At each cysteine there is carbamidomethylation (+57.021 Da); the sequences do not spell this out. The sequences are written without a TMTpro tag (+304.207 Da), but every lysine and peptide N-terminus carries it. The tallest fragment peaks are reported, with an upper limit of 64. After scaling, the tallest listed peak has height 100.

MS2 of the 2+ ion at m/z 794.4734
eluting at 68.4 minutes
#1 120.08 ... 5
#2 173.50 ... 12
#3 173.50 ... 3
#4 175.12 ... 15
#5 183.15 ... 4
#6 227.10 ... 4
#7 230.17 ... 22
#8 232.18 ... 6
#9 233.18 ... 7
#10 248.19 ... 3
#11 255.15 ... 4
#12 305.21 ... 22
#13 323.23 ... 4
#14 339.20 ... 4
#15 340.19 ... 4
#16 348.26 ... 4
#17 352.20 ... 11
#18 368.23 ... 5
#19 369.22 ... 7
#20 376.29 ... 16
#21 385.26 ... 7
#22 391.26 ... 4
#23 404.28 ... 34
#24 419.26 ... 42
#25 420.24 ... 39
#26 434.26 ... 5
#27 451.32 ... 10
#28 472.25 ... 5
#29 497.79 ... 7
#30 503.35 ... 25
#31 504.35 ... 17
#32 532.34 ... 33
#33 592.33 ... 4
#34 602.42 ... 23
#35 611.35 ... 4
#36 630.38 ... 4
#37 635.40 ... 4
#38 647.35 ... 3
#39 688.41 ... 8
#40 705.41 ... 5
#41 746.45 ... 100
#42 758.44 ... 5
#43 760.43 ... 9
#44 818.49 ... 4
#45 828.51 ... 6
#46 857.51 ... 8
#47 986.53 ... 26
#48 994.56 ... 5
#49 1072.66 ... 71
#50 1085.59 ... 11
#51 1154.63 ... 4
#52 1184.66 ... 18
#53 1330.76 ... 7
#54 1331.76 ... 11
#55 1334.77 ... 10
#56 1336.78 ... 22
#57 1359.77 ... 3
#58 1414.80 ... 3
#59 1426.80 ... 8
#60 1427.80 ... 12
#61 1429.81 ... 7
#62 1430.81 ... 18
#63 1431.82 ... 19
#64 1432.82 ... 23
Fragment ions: [(175.12, "y1"), (305.21, "cleaved tag"), (340.19, "PEL internal"), (376.29, "a1"), (404.28, "b1"), (472.25, "y5-17"), (503.35, "b2"), (602.42, "b3"), (647.35, "y7"), (760.43, "y8"), (828.51, "b5"), (986.53, "y10"), (1085.59, "y11"), (1184.66, "y12")]
Matches:
  VVVPELSAGVASR [99%]
Error: +0.4 ppm | Intensity explained: 25% | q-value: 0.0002 | Observed mass: 1586.932 Da | Order not shown by the fragments: P4-E5, S7-S12

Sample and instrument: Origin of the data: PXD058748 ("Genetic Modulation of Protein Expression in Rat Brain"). Organism of origin: Rattus norvegicus. Sample details: material: whole brain. Proteolytic enzyme: trypsin. MS2 spectra: HCD, acquired on Orbitrap Fusion.